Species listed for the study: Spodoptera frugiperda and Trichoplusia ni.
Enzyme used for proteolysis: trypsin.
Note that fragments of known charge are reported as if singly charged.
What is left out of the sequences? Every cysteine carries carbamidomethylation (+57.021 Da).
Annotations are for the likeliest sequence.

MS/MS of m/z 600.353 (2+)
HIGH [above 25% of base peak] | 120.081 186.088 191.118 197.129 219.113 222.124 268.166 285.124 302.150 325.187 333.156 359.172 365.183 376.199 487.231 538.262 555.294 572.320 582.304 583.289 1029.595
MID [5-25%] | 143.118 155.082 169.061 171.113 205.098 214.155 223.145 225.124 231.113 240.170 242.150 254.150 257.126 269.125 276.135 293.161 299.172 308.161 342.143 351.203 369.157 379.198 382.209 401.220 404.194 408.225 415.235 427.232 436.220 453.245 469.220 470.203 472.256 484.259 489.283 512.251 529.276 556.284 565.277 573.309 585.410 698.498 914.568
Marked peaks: y5 (585.41); y6 (698.50); y8 (914.57); y9 (1029.60); b2 (171.11); a2 (143.12)
Top hit: AVDSEILAILR
ID confidence: very likely, 90%
Other contenders: none in contention
Mods: none | Calculated mass: 1198.6921 Da | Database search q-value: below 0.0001 | Observed mass: 1198.691 Da | Order not fixed by the main ion series: A1-V2, S4-E5, L7-R11